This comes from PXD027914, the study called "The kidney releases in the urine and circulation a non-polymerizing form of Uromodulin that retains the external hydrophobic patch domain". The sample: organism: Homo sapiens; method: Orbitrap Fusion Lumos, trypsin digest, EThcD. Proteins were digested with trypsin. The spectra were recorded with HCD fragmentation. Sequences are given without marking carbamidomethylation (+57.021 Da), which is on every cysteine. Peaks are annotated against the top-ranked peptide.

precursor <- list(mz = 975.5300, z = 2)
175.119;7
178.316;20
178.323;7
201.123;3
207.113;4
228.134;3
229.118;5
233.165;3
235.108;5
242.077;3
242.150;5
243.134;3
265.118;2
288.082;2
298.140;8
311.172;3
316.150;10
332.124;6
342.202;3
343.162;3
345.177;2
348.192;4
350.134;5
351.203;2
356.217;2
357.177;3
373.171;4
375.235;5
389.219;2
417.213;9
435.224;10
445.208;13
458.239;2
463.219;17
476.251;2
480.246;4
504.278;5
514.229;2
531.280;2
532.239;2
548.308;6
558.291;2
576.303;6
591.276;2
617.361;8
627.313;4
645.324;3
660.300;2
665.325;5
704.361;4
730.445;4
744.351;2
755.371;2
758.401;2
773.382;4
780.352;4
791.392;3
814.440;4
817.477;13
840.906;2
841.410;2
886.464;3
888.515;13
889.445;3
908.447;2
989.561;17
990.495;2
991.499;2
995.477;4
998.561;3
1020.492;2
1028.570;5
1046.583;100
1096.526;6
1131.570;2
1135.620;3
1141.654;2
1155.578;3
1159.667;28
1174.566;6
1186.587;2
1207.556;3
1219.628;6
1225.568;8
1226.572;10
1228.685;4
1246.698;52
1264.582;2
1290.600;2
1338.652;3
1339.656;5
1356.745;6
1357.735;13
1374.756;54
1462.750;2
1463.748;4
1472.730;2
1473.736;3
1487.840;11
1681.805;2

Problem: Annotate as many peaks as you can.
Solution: {"175.119": "y1", "375.235": "y3", "504.278": "y4", "617.361": "y5", "730.445": "y6", "817.477": "y7", "888.515": "y8", "989.561": "y9", "1046.583": "y10", "1159.667": "y11", "1246.698": "y12", "1374.756": "y13", "1487.840": "y14", "229.118": "b2", "316.150": "b3", "463.219": "b4", "576.303": "b5", "704.361": "b6", "791.392": "b7", "1028.570": "y10-H2O", "1141.654": "y11-H2O", "1228.685": "y12-H2O", "1356.745": "y13-H2O", "1357.735": "y13-NH3", "298.140": "b3-H2O", "445.208": "b4-H2O", "558.291": "b5-H2O", "773.382": "b7-H2O", "886.464": "b8-H2O", "201.123": "a2", "435.224": "a4", "548.308": "a5", "207.113": "int. SF-CO", "235.108": "int. SF", "242.150": "int. IQ", "243.134": "int. LE", "332.124": "int. DSF-H2O", "348.192": "int. SFI", "350.134": "int. DSF", "356.217": "int. ILE", "389.219": "int. FIQ", "476.251": "int. SFIQ"}

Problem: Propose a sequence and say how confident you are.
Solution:
#1 LDSFIQSIGTASILETVR (99%)

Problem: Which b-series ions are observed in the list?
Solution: b2, b3, b4, b5, b6 and b7.

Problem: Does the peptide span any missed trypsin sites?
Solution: Missed sites: 0.

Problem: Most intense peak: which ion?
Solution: Identity of m/z 1046.583: y10 - the last 10 residues (GTASILETVR), charge 1+.

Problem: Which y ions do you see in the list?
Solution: y1, y3, y4, y5, y6, y7, y8, y9, y10, y11, y12, y13 and y14.